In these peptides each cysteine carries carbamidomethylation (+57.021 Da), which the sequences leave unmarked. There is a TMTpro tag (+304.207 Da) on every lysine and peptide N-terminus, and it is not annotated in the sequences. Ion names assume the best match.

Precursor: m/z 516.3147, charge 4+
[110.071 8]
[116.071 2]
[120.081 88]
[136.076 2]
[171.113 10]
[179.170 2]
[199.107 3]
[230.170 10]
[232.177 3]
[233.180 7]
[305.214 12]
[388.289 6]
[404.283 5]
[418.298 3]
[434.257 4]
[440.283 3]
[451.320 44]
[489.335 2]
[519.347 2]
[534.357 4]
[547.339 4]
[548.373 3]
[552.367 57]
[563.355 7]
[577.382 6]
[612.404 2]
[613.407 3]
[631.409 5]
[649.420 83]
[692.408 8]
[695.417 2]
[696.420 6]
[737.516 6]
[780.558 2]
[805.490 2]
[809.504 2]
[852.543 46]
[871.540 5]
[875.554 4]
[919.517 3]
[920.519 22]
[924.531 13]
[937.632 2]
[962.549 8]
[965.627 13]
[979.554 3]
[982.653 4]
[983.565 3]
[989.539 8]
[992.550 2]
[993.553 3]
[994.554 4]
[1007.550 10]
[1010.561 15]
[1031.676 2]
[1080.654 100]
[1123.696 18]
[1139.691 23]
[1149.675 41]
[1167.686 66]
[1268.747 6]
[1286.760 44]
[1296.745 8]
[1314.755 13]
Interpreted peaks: 120.081 imm F, 171.113 internal-PT-28, 199.107 internal-PT, 305.214 intact tag, 451.320 y1, 534.357 y2-18, 552.367 y2, 631.409 y3-18, 649.420 y3, 737.516 b1, 852.543 b2, 937.632 a3, 965.627 b3, 1080.654 b4, 1139.691 a5, 1149.675 b5-18, 1167.686 b5, 1286.760 a6, 1296.745 b6-18, 1314.755 b6
Rank 1: KDIDSFVPTK, probability 0.99
PTMs: only the fixed ones | Calculated mass: 2061.2292 Da | Precursor mass error: +0.3 ppm | Bonds covered: 9 of 9 | Protein match: Dihydrolipoyllysine-residue acetyltransferase component of pyruvate dehydrogenase complex, mitochondrial (Dlat, P08461) | Residues: 373-382 | Species: Rattus norvegicus | Observed mass: 2061.230 Da | Residues whose order the peaks leave open: none

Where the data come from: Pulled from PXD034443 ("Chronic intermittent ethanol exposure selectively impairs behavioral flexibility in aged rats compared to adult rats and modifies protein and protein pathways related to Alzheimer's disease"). Sample source (organism): Rattus norvegicus. Conditions of this sample: material: hippocampus; time: aged (70 weeks old at start); tmt mix: ethanol gavage and water gavage rats; fraction: 10. Proteins were subjected to digestion with trypsin. Tandem mass spectra were obtained on Q Exactive HF.